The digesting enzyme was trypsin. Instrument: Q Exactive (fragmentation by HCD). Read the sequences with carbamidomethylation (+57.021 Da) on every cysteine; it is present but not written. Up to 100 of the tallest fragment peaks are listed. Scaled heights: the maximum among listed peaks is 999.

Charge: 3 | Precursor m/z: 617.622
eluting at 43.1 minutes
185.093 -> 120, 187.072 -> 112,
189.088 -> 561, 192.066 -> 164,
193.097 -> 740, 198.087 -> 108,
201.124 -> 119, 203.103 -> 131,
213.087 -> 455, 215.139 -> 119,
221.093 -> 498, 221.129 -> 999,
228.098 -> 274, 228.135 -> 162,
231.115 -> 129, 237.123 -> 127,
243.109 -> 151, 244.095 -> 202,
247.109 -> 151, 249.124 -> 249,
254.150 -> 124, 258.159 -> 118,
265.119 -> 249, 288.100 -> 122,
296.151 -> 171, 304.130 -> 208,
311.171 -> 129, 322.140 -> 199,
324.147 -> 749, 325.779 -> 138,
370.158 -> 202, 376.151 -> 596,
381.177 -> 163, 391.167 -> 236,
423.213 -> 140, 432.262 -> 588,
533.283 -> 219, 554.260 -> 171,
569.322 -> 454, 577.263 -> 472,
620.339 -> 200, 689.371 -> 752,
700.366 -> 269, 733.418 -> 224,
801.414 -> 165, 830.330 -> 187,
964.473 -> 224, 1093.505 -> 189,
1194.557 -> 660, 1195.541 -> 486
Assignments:
- 432.26: y3+ +WVK
- 569.32: y4+ +H
- 700.37: y5+ +M
- 801.41: y6+ +T
- 964.47: y7+ +Y
- 1093.51: y8+ +E
- 1194.56: y9+ +T
- 189.09: b2+ +TS
- 228.10: b3-H2O+
- 391.17: b4-H2O+
- 304.13: GYT-H2O internal
- 322.14: GYT internal
- 370.16: TMH internal
- 423.21: HWV internal
- 554.26: MHWV internal
Interpretation: TSGYTFTEYTMHWVK
Confidence in the match: 0.99
Modified residues: none
Chemical formula: C86H119N19O25S
Calculated monoisotopic mass: 1849.8345 Da
Matched intensity: 32%